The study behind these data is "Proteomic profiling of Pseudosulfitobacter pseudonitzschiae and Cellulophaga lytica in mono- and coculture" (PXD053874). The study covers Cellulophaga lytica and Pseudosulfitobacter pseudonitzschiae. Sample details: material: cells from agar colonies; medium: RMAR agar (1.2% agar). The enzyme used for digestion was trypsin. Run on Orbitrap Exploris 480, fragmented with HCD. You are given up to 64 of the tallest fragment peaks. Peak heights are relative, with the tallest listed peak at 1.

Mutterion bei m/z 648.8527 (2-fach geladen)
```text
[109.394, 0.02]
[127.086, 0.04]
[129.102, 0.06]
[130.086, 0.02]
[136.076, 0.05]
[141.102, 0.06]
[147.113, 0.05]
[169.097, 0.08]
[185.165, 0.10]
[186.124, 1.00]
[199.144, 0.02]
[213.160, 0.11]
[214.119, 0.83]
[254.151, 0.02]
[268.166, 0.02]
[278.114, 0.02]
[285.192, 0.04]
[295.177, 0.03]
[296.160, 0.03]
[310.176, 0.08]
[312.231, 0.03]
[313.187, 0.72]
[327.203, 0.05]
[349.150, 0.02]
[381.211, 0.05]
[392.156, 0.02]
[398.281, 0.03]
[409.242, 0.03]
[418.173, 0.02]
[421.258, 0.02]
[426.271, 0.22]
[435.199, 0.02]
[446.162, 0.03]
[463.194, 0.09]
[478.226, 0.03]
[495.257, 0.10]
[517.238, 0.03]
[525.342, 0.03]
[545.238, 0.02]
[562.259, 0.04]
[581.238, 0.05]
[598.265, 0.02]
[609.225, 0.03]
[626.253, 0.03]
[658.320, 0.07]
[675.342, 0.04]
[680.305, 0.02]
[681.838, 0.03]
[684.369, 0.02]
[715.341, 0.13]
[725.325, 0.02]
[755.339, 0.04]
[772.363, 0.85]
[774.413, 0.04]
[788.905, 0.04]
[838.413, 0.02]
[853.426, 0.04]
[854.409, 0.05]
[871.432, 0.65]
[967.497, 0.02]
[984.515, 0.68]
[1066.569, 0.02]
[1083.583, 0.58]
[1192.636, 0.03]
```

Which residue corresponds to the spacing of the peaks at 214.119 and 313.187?
The observed gap, 99.068, agrees with the residue mass of valine (V), 99.068.

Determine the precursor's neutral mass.
1295.691 Da, obtained as 2 × (m/z − 1.00728).

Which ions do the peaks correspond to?
186.124 → a2
772.363 → y7
214.119 → b2
313.187 → b3
984.515 → y9
871.432 → y8
1083.583 → y10
426.271 → b4
715.341 → y6
213.160 → internal-VL
495.257 → y4
185.165 → internal-VL-28
310.176 → y2
658.320 → y5
129.102 → y1-18
381.211 → y3
327.203 → internal-LVGG
147.113 → y1
854.409 → y8-17
136.076 → immonium Y
755.339 → y7-17
285.192 → a3
296.160 → b3-17
312.231 → internal-VVL
478.226 → y4-17
409.242 → b4-17
525.342 → b5
295.177 → b3-18
967.497 → y9-17
392.156 → internal-GGYN
349.150 → internal-YNA
278.114 → internal-YN
199.144 → internal-VV
130.086 → y1-17

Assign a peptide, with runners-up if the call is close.
1. NVVLVGGYNAYK (0.99)

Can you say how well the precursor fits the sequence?
Calc. m/z 648.8510, error +2.7 ppm.

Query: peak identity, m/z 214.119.
m/z 214.119, ion b2, the first 2 residues (NV), charge 1+.